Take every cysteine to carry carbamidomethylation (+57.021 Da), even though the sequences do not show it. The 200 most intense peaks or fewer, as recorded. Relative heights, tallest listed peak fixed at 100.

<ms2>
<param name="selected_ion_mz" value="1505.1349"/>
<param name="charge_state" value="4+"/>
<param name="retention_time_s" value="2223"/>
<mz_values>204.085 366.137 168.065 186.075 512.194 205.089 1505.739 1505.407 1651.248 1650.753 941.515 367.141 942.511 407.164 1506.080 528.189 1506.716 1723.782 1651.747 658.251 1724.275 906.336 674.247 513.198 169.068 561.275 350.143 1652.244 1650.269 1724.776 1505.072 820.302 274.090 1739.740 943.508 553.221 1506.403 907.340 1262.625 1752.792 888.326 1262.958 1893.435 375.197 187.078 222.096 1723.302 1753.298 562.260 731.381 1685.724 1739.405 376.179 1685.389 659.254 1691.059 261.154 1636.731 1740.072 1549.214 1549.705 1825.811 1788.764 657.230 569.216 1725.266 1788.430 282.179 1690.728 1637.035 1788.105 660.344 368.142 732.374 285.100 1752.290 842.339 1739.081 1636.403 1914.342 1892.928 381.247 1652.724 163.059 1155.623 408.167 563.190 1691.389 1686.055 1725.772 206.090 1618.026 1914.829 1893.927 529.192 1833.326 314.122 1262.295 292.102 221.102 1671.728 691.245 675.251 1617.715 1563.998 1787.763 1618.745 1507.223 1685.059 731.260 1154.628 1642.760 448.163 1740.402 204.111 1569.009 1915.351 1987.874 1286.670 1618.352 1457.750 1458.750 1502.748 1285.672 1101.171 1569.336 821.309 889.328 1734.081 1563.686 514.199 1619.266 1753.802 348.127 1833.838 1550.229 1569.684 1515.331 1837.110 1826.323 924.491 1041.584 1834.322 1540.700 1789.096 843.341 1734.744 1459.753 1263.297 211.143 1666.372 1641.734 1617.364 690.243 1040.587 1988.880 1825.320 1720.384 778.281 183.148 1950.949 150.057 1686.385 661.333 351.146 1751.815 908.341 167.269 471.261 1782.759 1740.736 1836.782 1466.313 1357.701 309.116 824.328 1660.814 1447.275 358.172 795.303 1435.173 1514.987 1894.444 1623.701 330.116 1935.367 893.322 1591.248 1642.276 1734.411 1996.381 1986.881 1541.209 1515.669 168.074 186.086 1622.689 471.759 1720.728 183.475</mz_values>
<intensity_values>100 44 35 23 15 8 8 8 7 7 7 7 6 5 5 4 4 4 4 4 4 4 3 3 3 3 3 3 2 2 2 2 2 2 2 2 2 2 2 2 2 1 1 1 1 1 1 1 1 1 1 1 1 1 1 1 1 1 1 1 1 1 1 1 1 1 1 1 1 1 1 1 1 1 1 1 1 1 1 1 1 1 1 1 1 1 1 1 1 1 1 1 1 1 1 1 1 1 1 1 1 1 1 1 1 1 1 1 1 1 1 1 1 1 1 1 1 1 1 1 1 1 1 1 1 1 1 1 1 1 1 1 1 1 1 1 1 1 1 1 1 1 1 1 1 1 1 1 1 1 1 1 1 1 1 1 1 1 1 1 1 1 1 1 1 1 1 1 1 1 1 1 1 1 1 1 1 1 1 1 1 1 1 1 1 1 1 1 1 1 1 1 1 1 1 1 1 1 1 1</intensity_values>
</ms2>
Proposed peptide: no reliable match

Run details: The protease here was trypsin. Fragmentation type: HCD.